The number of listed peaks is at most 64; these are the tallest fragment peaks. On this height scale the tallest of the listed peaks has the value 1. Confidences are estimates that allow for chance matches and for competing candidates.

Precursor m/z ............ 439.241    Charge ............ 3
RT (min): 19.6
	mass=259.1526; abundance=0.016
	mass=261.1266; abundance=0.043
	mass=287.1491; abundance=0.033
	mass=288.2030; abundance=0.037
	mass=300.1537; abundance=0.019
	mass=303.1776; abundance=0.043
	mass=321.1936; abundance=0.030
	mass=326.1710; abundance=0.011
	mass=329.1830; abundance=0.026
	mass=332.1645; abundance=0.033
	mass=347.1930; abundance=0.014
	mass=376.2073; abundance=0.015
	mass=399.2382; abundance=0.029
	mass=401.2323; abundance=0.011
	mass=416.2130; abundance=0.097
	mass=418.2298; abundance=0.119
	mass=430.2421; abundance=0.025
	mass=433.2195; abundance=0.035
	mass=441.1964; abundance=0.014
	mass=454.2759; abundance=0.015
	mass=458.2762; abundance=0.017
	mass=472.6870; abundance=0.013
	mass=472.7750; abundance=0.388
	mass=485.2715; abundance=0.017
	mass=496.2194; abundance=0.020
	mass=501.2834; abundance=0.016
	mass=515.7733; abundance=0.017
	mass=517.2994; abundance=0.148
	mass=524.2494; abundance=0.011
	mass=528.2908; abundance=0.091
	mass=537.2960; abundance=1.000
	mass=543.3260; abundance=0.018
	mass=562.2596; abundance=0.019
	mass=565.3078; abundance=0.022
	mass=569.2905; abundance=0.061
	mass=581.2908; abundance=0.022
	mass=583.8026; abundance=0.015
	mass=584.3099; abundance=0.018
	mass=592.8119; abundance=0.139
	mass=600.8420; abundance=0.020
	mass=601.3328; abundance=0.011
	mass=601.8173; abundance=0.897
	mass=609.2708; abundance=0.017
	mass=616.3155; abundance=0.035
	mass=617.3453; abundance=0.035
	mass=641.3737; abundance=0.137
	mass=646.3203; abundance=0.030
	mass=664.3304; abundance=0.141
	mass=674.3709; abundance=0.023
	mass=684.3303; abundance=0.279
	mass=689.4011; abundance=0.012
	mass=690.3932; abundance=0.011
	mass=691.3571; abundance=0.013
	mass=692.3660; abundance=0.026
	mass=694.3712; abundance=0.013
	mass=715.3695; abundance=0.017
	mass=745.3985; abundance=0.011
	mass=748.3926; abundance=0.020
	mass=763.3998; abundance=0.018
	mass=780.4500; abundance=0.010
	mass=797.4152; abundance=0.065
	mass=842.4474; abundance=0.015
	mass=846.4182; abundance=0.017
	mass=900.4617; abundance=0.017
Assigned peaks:
| m/z | ion |
|---|---|
| 303.1776 | y3 |
| 321.1936 | y7^2 |
| 399.2382 | y8^2 |
| 401.2323 | internal-FRP |
| 433.2195 | internal-EFR |
| 472.7750 | y9^2 |
| 528.2908 | y10-H2O^2 |
| 537.2960 | y10^2 |
| 562.2596 | internal-EEFR |
| 592.8119 | y11-H2O^2 |
| 601.8173 | y11^2 |
| 641.3737 | y7 |
| 780.4500 | y8-NH3 |
| 900.4617 | b8 |
Hits:
#1 LEEFRPAGLAGR	0.99
Modifications: none
Formula: C58H94N18O17
Theoretical neutral mass: 1314.7044 Da
From protein: Signal recognition particle protein (ffh, Q1D2W0)
Species: Myxococcus xanthus
Observed mass: 1314.701 Da
Order taken from the database: P6-G8, A10-R12

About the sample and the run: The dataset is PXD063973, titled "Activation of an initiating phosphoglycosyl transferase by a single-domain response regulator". Biological source: Myxococcus xanthus DK 1622. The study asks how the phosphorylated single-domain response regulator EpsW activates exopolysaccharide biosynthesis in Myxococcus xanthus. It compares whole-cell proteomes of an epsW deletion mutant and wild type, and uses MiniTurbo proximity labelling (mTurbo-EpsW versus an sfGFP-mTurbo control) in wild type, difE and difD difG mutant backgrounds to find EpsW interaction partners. Experimental condition: strain: DK1622 background; material: cells. Proteins were digested with trypsin. Fragmentation was carried out by HCD, with Orbitrap Exploris 480 as the instrument.